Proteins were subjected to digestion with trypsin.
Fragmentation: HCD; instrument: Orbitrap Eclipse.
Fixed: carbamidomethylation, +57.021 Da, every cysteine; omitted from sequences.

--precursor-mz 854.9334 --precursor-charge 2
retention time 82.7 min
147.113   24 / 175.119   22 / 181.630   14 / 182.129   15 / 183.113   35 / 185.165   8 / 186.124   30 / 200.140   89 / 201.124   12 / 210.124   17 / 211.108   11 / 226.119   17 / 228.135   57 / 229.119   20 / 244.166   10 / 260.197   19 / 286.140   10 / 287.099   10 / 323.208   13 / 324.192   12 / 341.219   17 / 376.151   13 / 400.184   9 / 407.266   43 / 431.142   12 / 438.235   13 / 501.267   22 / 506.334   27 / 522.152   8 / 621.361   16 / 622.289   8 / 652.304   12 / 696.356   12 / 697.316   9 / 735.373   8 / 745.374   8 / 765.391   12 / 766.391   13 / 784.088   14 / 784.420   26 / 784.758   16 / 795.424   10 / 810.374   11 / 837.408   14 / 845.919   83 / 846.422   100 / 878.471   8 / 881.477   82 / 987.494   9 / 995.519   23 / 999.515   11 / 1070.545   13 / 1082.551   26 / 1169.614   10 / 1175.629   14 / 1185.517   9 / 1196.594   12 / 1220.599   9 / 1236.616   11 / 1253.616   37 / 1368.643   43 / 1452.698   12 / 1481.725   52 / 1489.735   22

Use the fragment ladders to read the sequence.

Converting the precursor at m/z 854.9334 (2+) to neutral mass gives 1707.852 Da.

In the y series, reading runs from the C-terminus and begins at water plus a proton (19.018):
y1 147.113: +128.095 = K
y2 260.197: +113.084 = L/I
y3 407.266: +147.069 = F
y4 506.334: +99.068 = V
y5 621.361: +115.027 = D
y6 784.420: +163.059 = Y
y7 881.477: +97.057 = P
y8 995.519: +114.042 = N
y9 1082.551: +87.032 = S
y10 1196.594: +114.043 = N
y11 1253.616: +57.022 = G
y12 1368.643: +115.027 = D
y13 1481.725: +113.082 = L/I
From the end of the y ladder to the whole peptide (MH+): 227.13 = tentatively A + R, or L/I + N, or Q + V, order unknown

We read the b series from the N-terminus, starting from a proton (1.007):
b2 228.135: +227.128 = tentatively A + R, or L/I + N, or Q + V, order unknown
b3 341.219: +113.084 = L/I

The steps fix {227.128}LDGNSNPYDVFLK, where a mass stands for residues that they leave open. L is written for L/I.

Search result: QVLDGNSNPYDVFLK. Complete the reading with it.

- QV: calculated 227.127, observed 227.128
Calculated mass 1707.847 Da; observed 1707.852 Da.

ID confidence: 99%
Explained peaks: precursor-NH3++ 846.422, a2 200.140, precursor-H2O++ 845.919, y7 881.477, b2 228.135, y13 1481.725, y12 1368.643, y3 407.266, y11 1253.616, y4 506.334, y9 1082.551, y6 784.420, y1 147.113, y8 995.519, int(LD) 229.119, y2 260.197, b3 341.219, b2-H2O 210.124, y5 621.361, b4-H2O 438.235, int(PYD) 376.151, b3-H2O 323.208, b3-NH3 324.192, y10 1196.594, int(LD-CO) 201.124, b2-NH3 211.108, b8-H2O 810.374, int(DGN) 287.099, int(LDG) 286.140, int(LDGN) 400.184, b11-H2O 1185.517, b7-NH3 697.316, int(PYDVFL) 735.373, int(PYDVF) 622.289